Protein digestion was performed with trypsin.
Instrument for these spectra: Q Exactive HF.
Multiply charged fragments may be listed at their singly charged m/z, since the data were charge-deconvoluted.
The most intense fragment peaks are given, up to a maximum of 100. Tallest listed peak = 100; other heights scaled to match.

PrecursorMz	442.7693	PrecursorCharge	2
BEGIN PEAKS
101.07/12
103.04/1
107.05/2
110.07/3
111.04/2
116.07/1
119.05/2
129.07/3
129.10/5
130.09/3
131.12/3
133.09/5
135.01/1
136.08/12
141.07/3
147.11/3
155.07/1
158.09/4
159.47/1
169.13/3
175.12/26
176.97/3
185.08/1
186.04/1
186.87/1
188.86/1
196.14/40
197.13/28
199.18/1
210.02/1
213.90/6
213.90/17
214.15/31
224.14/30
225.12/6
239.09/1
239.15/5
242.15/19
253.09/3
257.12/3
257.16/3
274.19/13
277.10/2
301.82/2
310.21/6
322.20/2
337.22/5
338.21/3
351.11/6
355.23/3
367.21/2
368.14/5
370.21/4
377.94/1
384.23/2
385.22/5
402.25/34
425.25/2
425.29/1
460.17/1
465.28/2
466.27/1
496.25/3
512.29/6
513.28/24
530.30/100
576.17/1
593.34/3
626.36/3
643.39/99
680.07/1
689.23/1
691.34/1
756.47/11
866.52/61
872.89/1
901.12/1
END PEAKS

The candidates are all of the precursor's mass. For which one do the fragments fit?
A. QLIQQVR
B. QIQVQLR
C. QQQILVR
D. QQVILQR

Option A.

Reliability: 0.99
Peaks accounted for: [(101.07, "a1+"), (158.09, "y1-NH3+"), (175.12, "y1+"), (214.15, "a2+"), (224.14, "b2-H2O+"), (225.12, "b2-NH3+"), (242.15, "b2+"), (257.12, "internal-QQ"), (257.16, "y2-NH3+"), (274.19, "y2+"), (322.20, "y5++"), (337.22, "b3-H2O+"), (338.21, "b3-NH3+"), (355.23, "b3+"), (370.21, "internal-IQQ"), (384.23, "y3-H2O+"), (385.22, "y3-NH3+"), (402.25, "y3+"), (465.28, "b4-H2O+"), (466.27, "b4-NH3+"), (512.29, "y4-H2O+"), (513.28, "y4-NH3+"), (530.30, "y4+"), (593.34, "b5-H2O+"), (626.36, "y5-NH3+"), (643.39, "y5+"), (756.47, "y6+")]